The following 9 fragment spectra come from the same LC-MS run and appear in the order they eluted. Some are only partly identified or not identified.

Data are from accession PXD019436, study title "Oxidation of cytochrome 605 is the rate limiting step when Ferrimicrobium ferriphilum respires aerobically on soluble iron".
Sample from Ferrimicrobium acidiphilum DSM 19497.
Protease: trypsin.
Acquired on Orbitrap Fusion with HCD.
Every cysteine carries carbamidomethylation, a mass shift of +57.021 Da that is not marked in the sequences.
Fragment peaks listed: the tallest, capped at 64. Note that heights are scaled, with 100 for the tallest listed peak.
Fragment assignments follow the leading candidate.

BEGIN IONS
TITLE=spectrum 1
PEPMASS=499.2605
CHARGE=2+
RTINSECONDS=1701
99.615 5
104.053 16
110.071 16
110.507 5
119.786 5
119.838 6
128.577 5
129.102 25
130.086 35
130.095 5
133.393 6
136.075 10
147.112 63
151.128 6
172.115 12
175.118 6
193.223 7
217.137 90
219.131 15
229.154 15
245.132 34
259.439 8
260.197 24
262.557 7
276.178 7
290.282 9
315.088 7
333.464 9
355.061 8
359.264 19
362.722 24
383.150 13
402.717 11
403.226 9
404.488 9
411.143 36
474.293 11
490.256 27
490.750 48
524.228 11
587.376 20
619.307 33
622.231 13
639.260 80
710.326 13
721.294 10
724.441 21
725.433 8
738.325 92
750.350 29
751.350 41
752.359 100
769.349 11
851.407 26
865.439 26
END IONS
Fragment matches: 147.112: y1, 260.197: y2, 359.264: y3, 474.293: y4, 587.376: y5, 724.441: y6, 362.722: y6 2+, 411.143: b3, 524.228: b4, 639.260: b5, 738.325: b6, 851.407: b7, 129.102: y1-H2O, 130.086: y1-NH3, 622.231: b5-NH3, 721.294: b6-NH3, 383.150: a3, 710.326: a6, 490.256: p-H2O 2+, 490.750: p-NH3 2+, 104.053: Imm-M, 110.071: Imm-H
Suggested sequence: (fo)-MNHIDVIK
Match confidence: 0.85
Not ruled out: nothing close
Mods: formylation on the N-terminus
Error: +0.2 ppm

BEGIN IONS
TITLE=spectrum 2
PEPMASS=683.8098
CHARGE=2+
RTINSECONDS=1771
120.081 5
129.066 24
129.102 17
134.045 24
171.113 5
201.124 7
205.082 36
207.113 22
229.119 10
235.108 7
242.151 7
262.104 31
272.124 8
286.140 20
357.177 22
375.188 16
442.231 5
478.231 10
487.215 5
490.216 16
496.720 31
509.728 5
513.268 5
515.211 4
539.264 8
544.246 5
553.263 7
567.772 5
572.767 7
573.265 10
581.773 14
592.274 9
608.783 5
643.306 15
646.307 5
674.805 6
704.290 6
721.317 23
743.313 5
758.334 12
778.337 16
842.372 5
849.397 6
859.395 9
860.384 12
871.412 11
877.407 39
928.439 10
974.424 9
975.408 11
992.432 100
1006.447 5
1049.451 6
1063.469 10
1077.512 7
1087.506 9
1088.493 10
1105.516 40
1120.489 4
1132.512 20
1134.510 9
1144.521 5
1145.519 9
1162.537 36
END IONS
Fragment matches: 134.045: y1, 205.082: y2, 262.104: y3, 375.188: y4, 490.216: y5, 646.307: y7, 1132.512: y11, 235.108: b2, 478.231: b4, 592.274: b5, 721.317: b6, 778.337: b7, 877.407: b8, 992.432: b9, 496.720: b9 2+, 1105.516: b10, 553.263: b10 2+, 1162.537: b11, 581.773: b11 2+, 357.177: y4-H2O, 704.290: b6-NH3, 859.395: b8-H2O, 860.384: b8-NH3, 974.424: b9-H2O, 975.408: b9-NH3, 1087.506: b10-H2O, 1088.493: b10-NH3, 1144.521: b11-H2O, 1145.519: b11-NH3, 572.767: b11-H2O 2+, 573.265: b11-NH3 2+, 608.783: b12-NH3 2+, 207.113: a2, 674.805: p-H2O 2+, 129.066: internal GA, 171.113: internal LG, 201.124: internal DL-CO, 229.119: internal DL, 242.151: internal LGA, 272.124: internal GVD, 286.140: internal EGV, 487.215: internal KDNE, 120.081: Imm-F
Suggested sequence: SFKDNEGVDLGAD
Match confidence: 0.99
Not ruled out: nothing close
Mods: none
Error: +0.2 ppm
Specificity: one end was not made by the enzyme

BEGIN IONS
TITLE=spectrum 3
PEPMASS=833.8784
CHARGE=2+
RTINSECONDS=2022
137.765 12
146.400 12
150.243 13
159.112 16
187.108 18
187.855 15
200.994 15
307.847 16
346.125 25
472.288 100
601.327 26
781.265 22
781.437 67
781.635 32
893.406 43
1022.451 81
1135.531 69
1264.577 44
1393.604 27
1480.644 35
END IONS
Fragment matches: 472.288: y4, 601.327: y5, 893.406: y7, 1022.451: y8, 1135.531: y9, 1264.577: y10, 1393.604: y11, 1480.644: y12, 187.108: b2, 159.112: a2, 346.125: internal SEE
Suggested sequence: SVSEELEM(diox)EEPSLR
Match confidence: 0.85
Not ruled out: nothing close
Mods: dioxidation on M8
Error: +1.1 ppm

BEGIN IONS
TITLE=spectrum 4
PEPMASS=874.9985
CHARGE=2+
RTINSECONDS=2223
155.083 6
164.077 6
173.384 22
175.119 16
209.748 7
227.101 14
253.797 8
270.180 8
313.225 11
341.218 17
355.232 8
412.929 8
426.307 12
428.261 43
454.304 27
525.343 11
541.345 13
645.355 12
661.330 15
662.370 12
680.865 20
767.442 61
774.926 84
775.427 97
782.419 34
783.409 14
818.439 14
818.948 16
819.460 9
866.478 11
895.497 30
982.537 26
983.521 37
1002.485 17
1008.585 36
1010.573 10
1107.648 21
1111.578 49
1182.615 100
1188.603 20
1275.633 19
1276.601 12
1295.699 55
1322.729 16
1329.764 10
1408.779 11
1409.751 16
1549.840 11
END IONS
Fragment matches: 175.119: y1, 428.261: y4, 541.345: y5, 767.442: y7, 895.497: y8, 1111.578: y10, 1182.615: y11, 1295.699: y12, 1408.779: y13, 270.180: b3, 341.218: b4, 454.304: b5, 313.225: a4, 426.307: a5, 866.478: p-NH3 2+, 155.083: internal PG, 227.101: internal PE
Suggested sequence: LGVALIAQ(deam)SQPEIPGVR
Match confidence: 0.85
Not ruled out: LGVALIAQSQ(deam)PEIPGVR, 0.05
These differ only in where the modification sits.
Mods: deamidation on Q8
Error: -0.5 ppm

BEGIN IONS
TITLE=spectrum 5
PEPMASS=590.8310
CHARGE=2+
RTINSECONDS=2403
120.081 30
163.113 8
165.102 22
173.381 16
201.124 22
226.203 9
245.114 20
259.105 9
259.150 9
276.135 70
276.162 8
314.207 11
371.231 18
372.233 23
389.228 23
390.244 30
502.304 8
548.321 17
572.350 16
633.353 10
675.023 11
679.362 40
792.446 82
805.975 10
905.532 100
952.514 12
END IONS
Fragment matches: 548.321: y4, 679.362: y5, 792.446: y6, 905.532: y7, 276.135: b2, 502.304: b4, 952.514: b7, 259.105: b2-NH3, 120.081: Imm-F
Suggested sequence: FQILMYRPL
Match confidence: 0.99
Not ruled out: nothing close
Mods: none
Error: +0.0 ppm
Specificity: one end was not made by the enzyme

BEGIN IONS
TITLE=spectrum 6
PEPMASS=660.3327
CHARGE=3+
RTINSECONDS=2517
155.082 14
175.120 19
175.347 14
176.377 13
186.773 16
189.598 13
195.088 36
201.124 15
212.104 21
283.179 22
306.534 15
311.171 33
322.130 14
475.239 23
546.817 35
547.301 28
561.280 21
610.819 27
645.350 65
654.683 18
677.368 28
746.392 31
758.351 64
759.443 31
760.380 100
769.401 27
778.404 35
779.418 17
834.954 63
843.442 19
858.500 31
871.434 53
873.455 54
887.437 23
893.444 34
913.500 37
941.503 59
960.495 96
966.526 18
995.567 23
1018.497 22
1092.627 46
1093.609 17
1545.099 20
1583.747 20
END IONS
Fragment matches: 175.120: y1, 475.239: y3, 645.350: y5, 760.380: y6, 873.455: y7, 960.495: y8, 610.819: y10 2+, 195.088: b2, 758.351: b7, 871.434: b8, 1018.497: b9, 893.444: b16-H2O 2+, 843.442: a8, 201.124: internal SL
Suggested sequence: GHYAITDLFSLDGIYHR isolated at M+1
Match confidence: 0.99
Not ruled out: nothing close
Mods: none

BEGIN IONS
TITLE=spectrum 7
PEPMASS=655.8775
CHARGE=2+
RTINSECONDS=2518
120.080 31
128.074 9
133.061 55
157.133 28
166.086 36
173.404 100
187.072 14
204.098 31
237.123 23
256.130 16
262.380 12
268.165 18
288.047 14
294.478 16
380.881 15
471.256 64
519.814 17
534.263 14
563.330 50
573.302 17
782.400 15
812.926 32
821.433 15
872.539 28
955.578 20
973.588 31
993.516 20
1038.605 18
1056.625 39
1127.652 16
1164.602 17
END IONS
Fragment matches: 166.086: y1, 237.123: y2, 563.330: b5, 872.539: b8, 973.588: b9, 955.578: b9-H2O, 1056.625: b10-H2O, 1127.652: b11-H2O, 157.133: a2, 120.080: Imm-F
Suggested sequence: AIQIHPLVTTAF
Match confidence: 0.90
Not ruled out: nothing close
Mods: none
Error: +0.8 ppm
Specificity: one end was not made by the enzyme

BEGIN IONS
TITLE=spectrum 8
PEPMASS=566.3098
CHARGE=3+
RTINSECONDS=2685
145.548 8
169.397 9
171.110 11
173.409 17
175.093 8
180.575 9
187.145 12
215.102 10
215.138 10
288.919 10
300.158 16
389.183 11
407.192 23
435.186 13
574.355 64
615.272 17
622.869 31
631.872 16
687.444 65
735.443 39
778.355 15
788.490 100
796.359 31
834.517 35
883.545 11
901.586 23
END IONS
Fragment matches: 574.355: y5, 687.444: y6, 788.490: y7, 901.586: y8, 631.872: y11 2+, 215.102: b2, 435.186: b4, 796.359: b7, 883.545: y8-H2O, 622.869: y11-H2O 2+, 615.272: b6-H2O, 778.355: b7-H2O, 407.192: a4, 187.145: internal LT-CO, 215.138: internal LT
Suggested sequence: VDGYPTYLTISQLVK
Match confidence: 0.90
Not ruled out: nothing close
Mods: none
Error: -0.5 ppm
Specificity: one end was not made by the enzyme

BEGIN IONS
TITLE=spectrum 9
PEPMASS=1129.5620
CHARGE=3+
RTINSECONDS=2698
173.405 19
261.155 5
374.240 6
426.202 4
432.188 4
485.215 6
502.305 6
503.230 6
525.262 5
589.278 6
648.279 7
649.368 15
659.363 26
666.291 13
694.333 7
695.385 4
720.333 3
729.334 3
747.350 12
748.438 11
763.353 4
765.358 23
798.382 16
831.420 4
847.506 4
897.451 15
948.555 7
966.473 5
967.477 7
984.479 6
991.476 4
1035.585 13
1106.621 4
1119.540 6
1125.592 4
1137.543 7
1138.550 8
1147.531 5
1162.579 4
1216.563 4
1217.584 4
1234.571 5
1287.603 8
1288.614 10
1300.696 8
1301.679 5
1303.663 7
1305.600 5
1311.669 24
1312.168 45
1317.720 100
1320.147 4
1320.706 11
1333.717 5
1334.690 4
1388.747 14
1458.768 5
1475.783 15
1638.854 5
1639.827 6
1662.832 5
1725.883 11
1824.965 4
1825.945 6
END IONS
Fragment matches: 261.155: y2, 374.240: y3, 502.305: y4, 649.368: y5, 748.438: y6, 847.506: y7, 948.555: y8, 1035.585: y9, 1106.621: y10, 1317.720: y12, 659.363: y12 2+, 1388.747: y13, 1475.783: y14, 1638.854: y15, 1725.883: y16, 1824.965: y17, 1311.669: y25 2+, 432.188: b4, 503.230: b5, 666.291: b6, 765.358: b7, 1137.543: b11, 1300.696: y12-NH3, 1458.768: y14-NH3, 485.215: b5-H2O, 648.279: b6-H2O, 747.350: b7-H2O, 1119.540: b11-H2O, 426.202: internal PDNV, 1138.550: b11 M+1, 1312.168: y25 2+ M+1
Suggested sequence: SAW(ox)AAYVPGAFPDNVVSYSAPNASTVVFQLNK
Match confidence: 0.70
Not ruled out: nothing close